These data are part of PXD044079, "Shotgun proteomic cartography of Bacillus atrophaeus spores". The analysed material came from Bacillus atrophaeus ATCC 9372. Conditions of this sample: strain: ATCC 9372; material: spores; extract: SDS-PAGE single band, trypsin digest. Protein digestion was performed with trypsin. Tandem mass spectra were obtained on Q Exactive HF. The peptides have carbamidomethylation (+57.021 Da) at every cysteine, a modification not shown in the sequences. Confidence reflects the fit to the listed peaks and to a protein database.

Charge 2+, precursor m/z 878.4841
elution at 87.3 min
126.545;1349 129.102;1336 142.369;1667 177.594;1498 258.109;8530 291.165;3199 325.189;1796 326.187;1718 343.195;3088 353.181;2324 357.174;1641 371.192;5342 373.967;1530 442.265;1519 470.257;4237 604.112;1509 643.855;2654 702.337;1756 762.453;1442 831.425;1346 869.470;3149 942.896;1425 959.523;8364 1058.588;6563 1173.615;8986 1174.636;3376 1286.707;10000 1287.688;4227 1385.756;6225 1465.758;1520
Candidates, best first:
  EGAIVIDVGVNRLESGK [0.90]
Modifications: none
Formula: C75H130N22O26
Matched intensity: 73%
Bond coverage: 7 of 16
From protein: Bifunctional protein FolD (folD, A0ABN3ZBN6)
Position in protein: 222-238
Order taken from the database: E1-A3, G9-E14, S15-K17
Peaks accounted for:
126.545;1349(?) 129.102;1336(y1-H2O+) 142.369;1667(?) 177.594;1498(?) 258.109;8530(b3+) 291.165;3199(y3+) 325.189;1796(?) 326.187;1718(?) 343.195;3088(a4+) 353.181;2324(b4-H2O+) 357.174;1641(?) 371.192;5342(b4+) 373.967;1530(?) 442.265;1519(a5+) 470.257;4237(b5+) 604.112;1509(?) 643.855;2654(y12++) 702.337;1756(?) 762.453;1442(?) 831.425;1346(?) 869.470;3149(precursor-H2O++) 942.896;1425(?) 959.523;8364(y9+) 1058.588;6563(y10+) 1173.615;8986(y11+) 1174.636;3376(?) 1286.707;10000(y12+) 1287.688;4227(?) 1385.756;6225(y13+) 1465.758;1520(?)